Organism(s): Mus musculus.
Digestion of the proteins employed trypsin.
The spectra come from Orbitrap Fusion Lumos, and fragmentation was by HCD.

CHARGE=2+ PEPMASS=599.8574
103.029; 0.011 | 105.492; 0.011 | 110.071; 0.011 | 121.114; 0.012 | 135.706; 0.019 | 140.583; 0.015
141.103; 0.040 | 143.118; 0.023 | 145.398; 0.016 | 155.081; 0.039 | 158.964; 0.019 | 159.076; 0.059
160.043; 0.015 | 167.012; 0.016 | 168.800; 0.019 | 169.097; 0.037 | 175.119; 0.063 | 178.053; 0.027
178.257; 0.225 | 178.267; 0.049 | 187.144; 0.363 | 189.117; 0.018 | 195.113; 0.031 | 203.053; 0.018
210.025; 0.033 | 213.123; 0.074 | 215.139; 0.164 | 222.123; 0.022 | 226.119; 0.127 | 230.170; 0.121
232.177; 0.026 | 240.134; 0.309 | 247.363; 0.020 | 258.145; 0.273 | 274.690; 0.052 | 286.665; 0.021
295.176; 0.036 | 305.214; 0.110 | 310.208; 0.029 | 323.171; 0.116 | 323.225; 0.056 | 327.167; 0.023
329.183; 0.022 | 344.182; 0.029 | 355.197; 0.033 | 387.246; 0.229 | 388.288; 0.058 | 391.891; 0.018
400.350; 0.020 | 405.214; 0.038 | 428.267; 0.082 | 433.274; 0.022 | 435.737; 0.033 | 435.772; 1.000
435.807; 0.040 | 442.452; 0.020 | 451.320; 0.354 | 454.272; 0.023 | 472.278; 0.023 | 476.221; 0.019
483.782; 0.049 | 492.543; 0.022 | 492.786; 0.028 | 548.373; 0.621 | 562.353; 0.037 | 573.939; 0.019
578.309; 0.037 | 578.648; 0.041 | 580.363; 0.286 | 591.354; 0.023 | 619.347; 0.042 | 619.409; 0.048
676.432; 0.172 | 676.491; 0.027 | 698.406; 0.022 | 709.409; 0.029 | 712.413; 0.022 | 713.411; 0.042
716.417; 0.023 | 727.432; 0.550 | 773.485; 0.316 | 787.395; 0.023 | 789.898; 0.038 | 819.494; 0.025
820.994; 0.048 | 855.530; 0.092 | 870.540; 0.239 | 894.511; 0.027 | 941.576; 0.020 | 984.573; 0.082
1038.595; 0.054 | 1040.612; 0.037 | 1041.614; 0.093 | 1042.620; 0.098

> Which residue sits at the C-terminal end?
K, that is, lysine.

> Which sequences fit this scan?
SAVAPPGAPK[TMTpro] [99%]

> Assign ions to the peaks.
141.103 internal-AP-CO, 155.081 internal-PG, 159.076 b2, 169.097 internal-AP, 195.113 internal-PP, 226.119 internal-PGA, 240.134 b3-H2O, 258.145 b3, 305.214 tag ion, 323.171 internal-APPG, 329.183 b4, 387.246 y5(2+), 435.772 y6(2+), 451.320 y1, 548.373 y2, 619.409 y3, 676.432 y4, 773.485 y5, 870.540 y6, 941.576 y7

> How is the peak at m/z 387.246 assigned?
m/z 387.246, ion y5(2+), the last 5 residues (PGAPK), charge 2+.

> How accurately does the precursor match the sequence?
Compared with the calculated m/z (599.8594), the error amounts to -3.3 ppm.